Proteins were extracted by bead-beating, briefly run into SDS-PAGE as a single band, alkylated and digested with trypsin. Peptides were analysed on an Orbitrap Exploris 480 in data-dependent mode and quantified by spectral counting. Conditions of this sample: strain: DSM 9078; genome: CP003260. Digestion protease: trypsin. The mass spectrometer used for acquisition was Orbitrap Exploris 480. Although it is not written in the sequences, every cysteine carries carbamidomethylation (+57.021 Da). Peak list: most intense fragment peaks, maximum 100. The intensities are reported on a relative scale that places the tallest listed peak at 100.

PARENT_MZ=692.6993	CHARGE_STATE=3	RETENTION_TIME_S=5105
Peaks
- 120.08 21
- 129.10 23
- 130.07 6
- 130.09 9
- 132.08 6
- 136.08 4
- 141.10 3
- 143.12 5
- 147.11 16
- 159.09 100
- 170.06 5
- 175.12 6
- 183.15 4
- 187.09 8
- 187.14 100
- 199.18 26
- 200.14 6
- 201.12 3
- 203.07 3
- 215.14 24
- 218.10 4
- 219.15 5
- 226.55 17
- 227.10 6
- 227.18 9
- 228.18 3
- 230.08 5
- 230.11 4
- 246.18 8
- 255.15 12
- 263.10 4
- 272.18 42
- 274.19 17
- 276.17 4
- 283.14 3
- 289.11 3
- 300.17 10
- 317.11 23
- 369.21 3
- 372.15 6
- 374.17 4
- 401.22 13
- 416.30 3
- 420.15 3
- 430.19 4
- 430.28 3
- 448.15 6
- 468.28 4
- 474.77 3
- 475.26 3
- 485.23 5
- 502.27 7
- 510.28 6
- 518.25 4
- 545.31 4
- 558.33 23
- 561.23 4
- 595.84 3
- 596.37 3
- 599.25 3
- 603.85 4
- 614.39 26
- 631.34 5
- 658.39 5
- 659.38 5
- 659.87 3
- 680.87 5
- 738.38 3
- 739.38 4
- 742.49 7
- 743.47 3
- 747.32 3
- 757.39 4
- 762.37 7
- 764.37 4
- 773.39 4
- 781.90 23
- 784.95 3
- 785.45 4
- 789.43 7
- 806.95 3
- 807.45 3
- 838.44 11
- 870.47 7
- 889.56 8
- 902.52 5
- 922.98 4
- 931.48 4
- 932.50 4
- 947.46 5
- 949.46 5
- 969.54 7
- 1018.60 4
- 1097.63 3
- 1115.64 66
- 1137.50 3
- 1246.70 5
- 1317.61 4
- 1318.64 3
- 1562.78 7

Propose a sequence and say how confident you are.
TLWISDNMPEFKPSALVK
Assignment confidence: 99%
Close rivals: none in contention

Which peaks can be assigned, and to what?
120.08 [Imm-F], 129.10 [y(1)-18], 130.09 [y(1)-17], 147.11 [y(1)], 159.09 [Imm-W], 187.14 [a(2)], 201.12 [int. IS], 203.07 [int. SD], 215.14 [b(2)], 227.10 [int. PE], 230.08 [int. DN], 246.18 [y(2)], 272.18 [int. LW-28], 276.17 [int. FK], 300.17 [int. LW], 317.11 [int. SDN], 369.21 [int. PSAL], 374.17 [int. PEF], 401.22 [b(3)], 430.19 [int. ISDN], 448.15 [int. SDNM], 468.28 [int. PSALV], 502.27 [int. PEFK], 558.33 [y(10)^2+], 596.37 [y(6)-18], 614.39 [y(6)], 680.87 [y(12)^2+], 738.38 [y(13)^2+], 742.49 [y(7)], 773.39 [y(14)-17^2+], 781.90 [y(14)^2+], 838.44 [y(15)^2+], 889.56 [y(8)], 922.98 [y(16)-17^2+], 931.48 [y(16)^2+], 1018.60 [y(9)], 1097.63 [y(10)-18], 1115.64 [y(10)], 1246.70 [y(11)], 1562.78 [y(14)]

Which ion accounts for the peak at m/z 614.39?
The signal at m/z 614.39 is annotated y(6): the last 6 residues (PSALVK), charge 1+.

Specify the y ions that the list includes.
y1, y2, y6, y7, y8, y9, y10, y11, y12, y13, y14, y15 and y16.

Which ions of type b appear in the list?
b2 and b3.

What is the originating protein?
Phosphate-specific transport system accessory protein PhoU (Ferpe_1798, H9UEA8), residues 107 to 124.